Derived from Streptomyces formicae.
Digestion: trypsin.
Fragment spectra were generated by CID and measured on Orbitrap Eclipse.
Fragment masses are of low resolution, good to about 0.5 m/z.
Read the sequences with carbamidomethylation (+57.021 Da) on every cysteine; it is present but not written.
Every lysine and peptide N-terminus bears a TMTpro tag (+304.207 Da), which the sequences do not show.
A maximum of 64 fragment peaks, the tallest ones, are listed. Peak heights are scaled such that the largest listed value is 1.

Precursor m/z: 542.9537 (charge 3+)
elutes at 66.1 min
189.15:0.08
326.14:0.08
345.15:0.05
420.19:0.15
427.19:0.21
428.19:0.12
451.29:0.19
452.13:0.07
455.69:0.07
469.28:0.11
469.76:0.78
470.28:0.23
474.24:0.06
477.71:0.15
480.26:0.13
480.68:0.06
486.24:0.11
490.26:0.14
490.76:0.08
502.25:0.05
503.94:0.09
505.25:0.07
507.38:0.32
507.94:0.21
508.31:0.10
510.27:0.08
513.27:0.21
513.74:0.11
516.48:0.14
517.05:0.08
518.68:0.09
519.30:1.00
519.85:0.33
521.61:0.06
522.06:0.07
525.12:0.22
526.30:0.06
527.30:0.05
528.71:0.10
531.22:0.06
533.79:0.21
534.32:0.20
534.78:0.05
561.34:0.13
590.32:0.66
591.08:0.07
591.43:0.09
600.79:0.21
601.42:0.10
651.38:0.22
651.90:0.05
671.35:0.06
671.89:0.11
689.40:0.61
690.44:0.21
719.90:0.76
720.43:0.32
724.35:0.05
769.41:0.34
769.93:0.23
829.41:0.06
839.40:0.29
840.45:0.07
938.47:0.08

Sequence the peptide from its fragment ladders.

The precursor at m/z 542.9537 with charge 3+ has a neutral mass of 1625.839 Da.

y ions, from the C-terminus, starting at water plus a proton (19.018):
y2 189.15: +170.13 = a gap (could be A + V, or G + L/I, in either order)
y3 326.14: +136.99 = H
y4 427.19: +101.05 = T
y5 590.32: +163.13 = Y
y6 689.40: +99.08 = V
From: last y ion; to: whole peptide (MH+); difference: 937.45 = an unassigned stretch

b series | from N-terminus | start H+ (1.007):
b2 490.26: +489.25 = a gap (could be A + N, or G + Q, after taking off the terminal +304.21, in either order)
b3 561.34: +71.08 = A
b4 724.35: +163.01 = Y
b5 839.40: +115.05 = D
b6 938.47: +99.07 = V

Partial sequence: <gap 489.25>AYDVVYTH<gap 170.13>.

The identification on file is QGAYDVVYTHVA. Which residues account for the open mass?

The gap of 489.25 is [TMTpro]-QG, calculated 489.287.
The gap of 170.13 is VA, calculated 170.106.
Its calculated mass is 1625.837 Da, and the precursor gives 1625.839.

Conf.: near certain, 99%
Fragment annotation: y2 (189.15), y3 (326.14), y6^2 (345.15), y4 (427.19), b6^2 (469.76), b2 (490.26), b7-H2O^2 (510.27), b7^2 (519.30), y9^2 (533.79), b3 (561.34), y5 (590.32), b8^2 (600.79), b9^2 (651.38), y6-H2O (671.35), y6 (689.40), y6 13C (690.44), b10^2 (719.90), b4 (724.35), b11^2 (769.41), b5 (839.40), b5 13C (840.45), b6 (938.47)